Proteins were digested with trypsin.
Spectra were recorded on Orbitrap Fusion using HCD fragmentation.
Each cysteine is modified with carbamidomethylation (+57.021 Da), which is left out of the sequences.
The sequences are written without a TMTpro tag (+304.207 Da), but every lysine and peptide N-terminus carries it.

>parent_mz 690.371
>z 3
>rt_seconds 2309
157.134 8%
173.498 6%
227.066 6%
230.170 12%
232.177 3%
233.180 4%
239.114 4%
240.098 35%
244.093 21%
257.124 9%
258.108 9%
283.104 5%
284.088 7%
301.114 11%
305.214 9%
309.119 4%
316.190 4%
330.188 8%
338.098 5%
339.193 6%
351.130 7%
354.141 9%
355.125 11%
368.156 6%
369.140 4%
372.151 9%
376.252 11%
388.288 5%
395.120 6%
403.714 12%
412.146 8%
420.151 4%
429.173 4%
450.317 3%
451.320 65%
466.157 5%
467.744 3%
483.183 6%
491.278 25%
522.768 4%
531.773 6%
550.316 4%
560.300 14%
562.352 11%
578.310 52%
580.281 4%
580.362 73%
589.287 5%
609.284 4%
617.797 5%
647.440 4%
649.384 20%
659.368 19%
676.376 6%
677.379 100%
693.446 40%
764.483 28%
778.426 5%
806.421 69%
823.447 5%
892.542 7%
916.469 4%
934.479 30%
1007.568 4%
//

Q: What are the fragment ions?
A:
ion	m/z
int EQ-H2O	240.098
int QD	244.093
int QQ	257.124
int EQ	258.108
int QDG	301.114
cleaved tag	305.214
int QQD	372.151
b1	376.252
int QQDG	429.173
y1	451.320
b2	491.278
a3	550.316
b3-H2O	560.300
y2-H2O	562.352
b3	578.310
y2	580.362
a4	649.384
b4-H2O	659.368
b4	677.379
y3	693.446
y4	764.483
a5	778.426
b5	806.421
y6	892.542
b6-H2O	916.469
b6	934.479
y7	1007.568

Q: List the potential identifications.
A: ADSVEQQDGAALEK
Conf.: very strong, 99%